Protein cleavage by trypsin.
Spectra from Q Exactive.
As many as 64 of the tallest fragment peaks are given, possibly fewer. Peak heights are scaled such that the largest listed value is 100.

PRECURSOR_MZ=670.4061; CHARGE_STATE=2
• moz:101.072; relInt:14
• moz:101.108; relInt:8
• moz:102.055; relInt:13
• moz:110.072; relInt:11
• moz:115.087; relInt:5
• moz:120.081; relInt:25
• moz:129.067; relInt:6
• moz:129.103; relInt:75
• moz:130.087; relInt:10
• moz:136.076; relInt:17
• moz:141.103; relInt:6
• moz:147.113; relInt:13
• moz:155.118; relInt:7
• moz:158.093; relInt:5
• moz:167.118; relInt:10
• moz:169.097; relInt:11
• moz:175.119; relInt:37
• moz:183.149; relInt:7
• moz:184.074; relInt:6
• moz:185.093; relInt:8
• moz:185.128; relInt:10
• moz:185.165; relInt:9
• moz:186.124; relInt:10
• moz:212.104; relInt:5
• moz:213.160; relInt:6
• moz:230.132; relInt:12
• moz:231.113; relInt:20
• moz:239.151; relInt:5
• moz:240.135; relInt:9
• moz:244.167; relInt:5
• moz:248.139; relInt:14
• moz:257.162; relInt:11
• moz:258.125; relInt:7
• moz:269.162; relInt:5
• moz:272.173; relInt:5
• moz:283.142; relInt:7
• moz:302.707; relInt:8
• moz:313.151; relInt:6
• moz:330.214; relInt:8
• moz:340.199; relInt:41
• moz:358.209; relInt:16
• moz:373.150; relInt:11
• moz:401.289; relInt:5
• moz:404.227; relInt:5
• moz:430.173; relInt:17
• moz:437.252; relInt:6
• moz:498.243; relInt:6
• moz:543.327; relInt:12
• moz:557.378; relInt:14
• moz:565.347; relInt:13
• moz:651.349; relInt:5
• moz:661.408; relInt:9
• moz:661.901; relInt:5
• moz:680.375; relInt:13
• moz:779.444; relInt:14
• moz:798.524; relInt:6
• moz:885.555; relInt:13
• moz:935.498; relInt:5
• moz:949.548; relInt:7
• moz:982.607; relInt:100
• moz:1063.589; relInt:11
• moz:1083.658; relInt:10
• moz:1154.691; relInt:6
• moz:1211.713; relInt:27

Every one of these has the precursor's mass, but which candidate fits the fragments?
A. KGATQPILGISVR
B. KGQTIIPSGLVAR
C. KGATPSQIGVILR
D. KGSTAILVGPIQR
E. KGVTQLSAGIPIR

C = KGATPSQIGVILR. Counting the matched b and y ions gives 8 for A, 4 for B, 12 for C, 4 for D and 4 for E.

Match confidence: 99%
Ions assigned: y1+ = 175.119, y3+ = 401.289, y5+ = 557.378, y7+ = 798.524, y8+ = 885.555, y9+ = 982.607, y10+ = 1083.658, y11+ = 1154.691, y12+ = 1211.713, b2+ = 186.124, b3+ = 257.162, b4+ = 358.209, y1-NH3+ = 158.093, b2-NH3+ = 169.097, b3-H2O+ = 239.151, b3-NH3+ = 240.135, b4-H2O+ = 340.199, b5-H2O+ = 437.252, a1+ = 101.108, a4+ = 330.214, prec-H2O++ = 661.408, prec-NH3++ = 661.901, int(GA) = 129.067, int(PS) = 185.093, int(VI-CO) = 185.165, int(VI) = 213.160, int(PSQ) = 313.151, imm(Q) = 101.072